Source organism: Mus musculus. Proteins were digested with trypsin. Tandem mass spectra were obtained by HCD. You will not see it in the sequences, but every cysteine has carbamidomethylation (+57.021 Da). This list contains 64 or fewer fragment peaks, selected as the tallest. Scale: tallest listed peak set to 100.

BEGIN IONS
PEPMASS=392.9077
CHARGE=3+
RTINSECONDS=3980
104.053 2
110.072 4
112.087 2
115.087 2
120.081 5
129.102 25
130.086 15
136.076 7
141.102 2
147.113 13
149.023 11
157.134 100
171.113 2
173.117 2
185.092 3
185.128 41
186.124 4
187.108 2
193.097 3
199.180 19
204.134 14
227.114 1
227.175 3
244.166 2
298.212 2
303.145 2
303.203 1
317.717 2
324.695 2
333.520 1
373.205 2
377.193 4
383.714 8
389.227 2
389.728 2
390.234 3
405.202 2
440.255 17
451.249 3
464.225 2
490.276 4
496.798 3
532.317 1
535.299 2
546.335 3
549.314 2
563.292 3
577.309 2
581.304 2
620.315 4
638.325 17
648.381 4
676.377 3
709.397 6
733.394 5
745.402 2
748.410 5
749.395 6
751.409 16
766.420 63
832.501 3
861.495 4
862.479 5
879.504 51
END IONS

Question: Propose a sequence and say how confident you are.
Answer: IAILGYRSVGK 99%

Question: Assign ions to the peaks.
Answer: 112.087 (Imm-R-NH3) | 129.102 (y1-H2O) | 130.086 (y1-NH3) | 136.076 (Imm-Y) | 147.113 (y1) | 157.134 (a2) | 171.113 (int. LG) | 185.128 (b2) | 186.124 (y2-H2O) | 187.108 (y2-NH3) | 199.180 (int. IL-CO) | 204.134 (y2) | 227.175 (int. IL) | 298.212 (b3) | 303.203 (y3) | 373.205 (y4-NH3) | 377.193 (int. GYR) | 383.714 (y7++) | 390.234 (y4) | 440.255 (y8++) | 464.225 (int. GYRS) | 490.276 (int. LGYR) | 496.798 (y9++) | 532.317 (y10++) | 546.335 (y5) | 709.397 (y6) | 748.410 (y7-H2O) | 749.395 (y7-NH3) | 766.420 (y7) | 861.495 (y8-H2O) | 862.479 (y8-NH3) | 879.504 (y8)